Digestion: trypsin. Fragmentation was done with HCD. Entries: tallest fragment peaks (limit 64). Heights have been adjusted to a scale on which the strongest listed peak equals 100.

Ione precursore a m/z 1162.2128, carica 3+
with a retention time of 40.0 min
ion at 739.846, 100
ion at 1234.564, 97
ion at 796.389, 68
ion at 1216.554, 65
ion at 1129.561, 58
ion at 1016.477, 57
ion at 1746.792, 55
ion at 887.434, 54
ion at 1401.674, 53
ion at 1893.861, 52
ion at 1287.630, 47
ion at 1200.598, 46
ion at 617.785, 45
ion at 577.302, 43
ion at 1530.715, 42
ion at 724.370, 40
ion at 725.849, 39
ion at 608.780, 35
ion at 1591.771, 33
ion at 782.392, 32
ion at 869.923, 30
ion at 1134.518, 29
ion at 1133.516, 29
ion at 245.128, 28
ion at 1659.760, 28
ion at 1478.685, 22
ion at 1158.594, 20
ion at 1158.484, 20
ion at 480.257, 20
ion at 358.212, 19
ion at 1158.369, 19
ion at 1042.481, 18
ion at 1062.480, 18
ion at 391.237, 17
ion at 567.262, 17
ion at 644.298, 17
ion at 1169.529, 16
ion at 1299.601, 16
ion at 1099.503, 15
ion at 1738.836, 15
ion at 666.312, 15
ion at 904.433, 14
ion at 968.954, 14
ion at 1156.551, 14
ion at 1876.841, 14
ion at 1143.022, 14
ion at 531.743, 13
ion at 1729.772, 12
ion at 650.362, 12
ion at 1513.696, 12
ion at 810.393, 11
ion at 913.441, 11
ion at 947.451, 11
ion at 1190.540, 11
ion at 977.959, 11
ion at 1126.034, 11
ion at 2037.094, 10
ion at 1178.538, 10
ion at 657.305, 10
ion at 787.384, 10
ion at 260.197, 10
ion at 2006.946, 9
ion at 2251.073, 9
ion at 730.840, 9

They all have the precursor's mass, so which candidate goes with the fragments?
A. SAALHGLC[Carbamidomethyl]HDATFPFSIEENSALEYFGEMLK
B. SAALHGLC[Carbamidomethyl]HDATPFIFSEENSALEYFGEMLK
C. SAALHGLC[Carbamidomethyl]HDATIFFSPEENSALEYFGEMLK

B, namely SAALHGLC[Carbamidomethyl]HDATPFIFSEENSALEYFGEMLK. b and y ions that find a matching peak: 34 for A, 41 for B and 31 for C.

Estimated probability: 99%
Peak identities:
  245.13 PF internal
  260.20 y2
  358.21 PFI internal
  391.24 y3
  480.26 b5
  531.74 b10 2+
  567.26 b11 2+
  577.30 y5
  608.78 b12-H2O 2+
  617.79 b12 2+
  650.36 b7
  657.31 b13-H2O 2+
  666.31 b13 2+
  724.37 y6
  730.84 b14-H2O 2+
  739.85 b14 2+
  787.38 b15-H2O 2+
  796.39 b15 2+
  810.39 b8
  869.92 b16 2+
  887.43 y7
  904.43 b17-H2O 2+
  913.44 b17 2+
  947.45 b9
  968.95 b18-H2O 2+
  977.96 b18 2+
  1016.48 y8
  1042.48 b19 2+
  1062.48 b10
  1099.50 b20 2+
  1126.03 y19 2+
  1129.56 y9
  1133.52 b11
  1134.52 b11 iso1
  1143.02 b21 2+
  1169.53 b22-H2O 2+
  1178.54 b22 2+
  1200.60 y10
  1216.55 b12-H2O
  1234.56 b12
  1287.63 y11
  1299.60 b24 2+
  1401.67 y12
  1478.69 b14
  1513.70 y13-NH3
  1530.72 y13
  1591.77 b15
  1659.76 y14
  1729.77 y15-NH3
  1738.84 b16
  1746.79 y15
  1876.84 y16-NH3
  1893.86 y16
  2006.95 y17
  2251.07 y19